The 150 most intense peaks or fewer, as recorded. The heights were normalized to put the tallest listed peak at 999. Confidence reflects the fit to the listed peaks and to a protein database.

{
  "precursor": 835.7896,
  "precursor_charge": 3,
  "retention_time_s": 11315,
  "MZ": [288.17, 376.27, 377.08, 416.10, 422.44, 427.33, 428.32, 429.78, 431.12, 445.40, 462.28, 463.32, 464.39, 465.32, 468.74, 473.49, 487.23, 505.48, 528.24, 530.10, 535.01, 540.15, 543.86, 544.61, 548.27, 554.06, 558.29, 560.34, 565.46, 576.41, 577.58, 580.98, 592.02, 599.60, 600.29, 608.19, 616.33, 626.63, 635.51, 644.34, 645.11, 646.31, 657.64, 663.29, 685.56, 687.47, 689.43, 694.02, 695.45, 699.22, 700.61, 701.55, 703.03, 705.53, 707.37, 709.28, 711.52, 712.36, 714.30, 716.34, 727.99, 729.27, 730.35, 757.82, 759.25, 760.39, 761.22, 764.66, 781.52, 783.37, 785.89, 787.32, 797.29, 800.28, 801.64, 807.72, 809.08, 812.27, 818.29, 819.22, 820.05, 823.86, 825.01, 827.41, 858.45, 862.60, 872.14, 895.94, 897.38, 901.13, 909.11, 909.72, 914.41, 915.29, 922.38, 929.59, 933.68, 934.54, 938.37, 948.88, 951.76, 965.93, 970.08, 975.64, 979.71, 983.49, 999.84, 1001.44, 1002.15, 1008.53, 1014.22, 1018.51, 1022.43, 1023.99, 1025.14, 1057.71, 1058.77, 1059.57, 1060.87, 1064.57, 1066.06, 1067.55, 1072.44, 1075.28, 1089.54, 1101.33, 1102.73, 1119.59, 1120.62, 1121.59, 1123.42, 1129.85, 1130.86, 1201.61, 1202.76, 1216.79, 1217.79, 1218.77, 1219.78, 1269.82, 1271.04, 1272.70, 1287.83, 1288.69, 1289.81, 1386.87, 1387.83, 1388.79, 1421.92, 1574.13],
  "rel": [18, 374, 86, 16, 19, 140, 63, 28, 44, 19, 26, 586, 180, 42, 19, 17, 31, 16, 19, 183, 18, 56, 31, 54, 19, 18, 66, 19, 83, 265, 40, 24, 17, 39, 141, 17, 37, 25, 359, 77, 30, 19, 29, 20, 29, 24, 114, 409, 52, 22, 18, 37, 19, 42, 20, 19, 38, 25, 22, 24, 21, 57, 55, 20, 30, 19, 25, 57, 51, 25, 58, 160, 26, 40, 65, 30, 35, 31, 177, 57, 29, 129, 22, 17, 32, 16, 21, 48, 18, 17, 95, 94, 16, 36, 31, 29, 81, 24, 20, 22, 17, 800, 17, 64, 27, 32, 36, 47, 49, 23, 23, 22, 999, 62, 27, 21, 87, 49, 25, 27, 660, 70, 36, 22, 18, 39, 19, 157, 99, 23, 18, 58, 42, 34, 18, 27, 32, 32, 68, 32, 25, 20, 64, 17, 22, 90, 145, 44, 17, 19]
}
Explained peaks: 376.27 -> y_1; 463.32 -> y_2; 576.41 -> y_3; 689.43 -> y_4; 933.68 -> y_6; 1119.59 -> y_7; 1289.81 -> y_9; 487.23 -> b_3; 616.33 -> b_4; 858.45 -> b_6; 929.59 -> b_7; 565.46 -> b_9++; 644.34 -> b_11++; 1386.87 -> b_12; 694.02 -> b_12++; 787.32 -> b_13++; 909.11 -> b_15++; 965.93 -> b_16++; 1022.43 -> b_17++; 635.51 -> b_11-H2O++; 600.29 -> b_10-H2O++ or b_10-NH3++; 377.08 -> y_1 iso1; 464.39 -> y_2 iso1; 577.58 -> y_3 iso1; 934.54 -> y_6 iso1; 1120.62 -> y_7 iso1
Peptide: (tmt)-SVAEIEAEASAVWDELLSK(tmt) (99%)
Modifications: a TMT 6/10/11-plex tag on the N-terminus and a TMT 6/10/11-plex tag on K19; Formula: C106[13C]8H183N23[15N]2O37; Monoisotopic mass: 2504.3416 Da; Error: +2.1 ppm; Matched intensity: 51%; Cleavages seen: 13 of 18; Taxon: Paratrimastix pyriformis

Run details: Organism(s): Paratrimastix pyriformis. Recorded for this sample: material: cells; tmt channels: differential centrifugation subcellular fractions (LOPIT). Protease: trypsin. Spectra were acquired by CID fragmentation; the instrument was Orbitrap Fusion. Low-resolution MS/MS; allow 0.5 m/z on fragment masses.